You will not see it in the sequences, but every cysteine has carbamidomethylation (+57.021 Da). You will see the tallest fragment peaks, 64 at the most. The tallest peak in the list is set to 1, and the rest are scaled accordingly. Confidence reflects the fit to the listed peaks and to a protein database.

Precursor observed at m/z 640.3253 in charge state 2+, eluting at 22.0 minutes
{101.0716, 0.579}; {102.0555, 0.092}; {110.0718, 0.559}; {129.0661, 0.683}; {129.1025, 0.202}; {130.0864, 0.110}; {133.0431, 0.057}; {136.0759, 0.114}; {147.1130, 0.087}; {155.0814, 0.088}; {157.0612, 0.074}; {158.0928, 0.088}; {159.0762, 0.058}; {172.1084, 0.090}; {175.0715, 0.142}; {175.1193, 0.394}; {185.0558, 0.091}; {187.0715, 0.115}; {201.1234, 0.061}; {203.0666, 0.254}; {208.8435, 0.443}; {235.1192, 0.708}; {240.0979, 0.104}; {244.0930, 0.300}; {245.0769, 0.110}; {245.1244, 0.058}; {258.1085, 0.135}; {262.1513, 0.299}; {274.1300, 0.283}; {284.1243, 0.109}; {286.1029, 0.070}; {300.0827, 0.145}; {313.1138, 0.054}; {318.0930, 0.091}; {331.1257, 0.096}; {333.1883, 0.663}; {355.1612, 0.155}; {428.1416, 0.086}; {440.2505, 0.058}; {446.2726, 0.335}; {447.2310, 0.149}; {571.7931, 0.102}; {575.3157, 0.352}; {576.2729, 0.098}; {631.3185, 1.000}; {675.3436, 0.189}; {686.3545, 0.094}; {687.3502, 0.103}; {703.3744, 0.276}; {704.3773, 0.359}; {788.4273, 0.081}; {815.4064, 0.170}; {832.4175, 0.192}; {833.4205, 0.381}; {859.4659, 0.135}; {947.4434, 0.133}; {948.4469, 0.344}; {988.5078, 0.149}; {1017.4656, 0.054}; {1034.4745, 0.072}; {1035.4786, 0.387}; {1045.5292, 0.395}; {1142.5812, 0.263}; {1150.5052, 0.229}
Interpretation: HPGEAIVEASNR
Certainty: 0.98
Formula: C53H86N18O19
Calculated monoisotopic mass: 1278.6317 Da
Precursor mass error: +3.4 ppm
Share of listed intensity explained: 46%
Bond coverage: 9 of 11
Measured neutral mass: 1278.636 Da
Residues the ladder does not order: A9-N11
Identified fragments: [(102.0555, "immonium E"), (110.0718, "immonium H"), (155.0814, "internal PG"), (158.0928, "y1-NH3"), (159.0762, "internal AS"), (175.1193, "y1"), (187.0715, "internal GE"), (235.1192, "b2"), (240.0979, "internal GEA-H2O"), (258.1085, "internal GEA"), (274.1300, "b3-H2O"), (284.1243, "internal PGE"), (355.1612, "internal PGEA"), (447.2310, "y4"), (571.7931, "y11²⁺"), (576.2729, "y5"), (631.3185, "prec-H2O²⁺"), (675.3436, "y6"), (704.3773, "b7"), (788.4273, "y7"), (815.4064, "b8-H2O"), (833.4205, "b8"), (859.4659, "y8"), (988.5078, "y9"), (1045.5292, "y10"), (1142.5812, "y11")]
Likely interfering peptide: GADSDEQEIASR [z=2] - b2 129.0661, b3 244.0930, y2 262.1513, b4 331.1257, y3 333.1883, y4 446.2726, y5 575.3157, y6 703.3744, y7 832.4175, y8 947.4434, y9 1034.4745

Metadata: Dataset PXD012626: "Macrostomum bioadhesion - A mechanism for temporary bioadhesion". The origin of the sample is Macrostomum lignano. Experimental condition: strain: DV1; material: tail tissue; extract: deglycosylated. The protease here was trypsin. Setup: Q Exactive, HCD.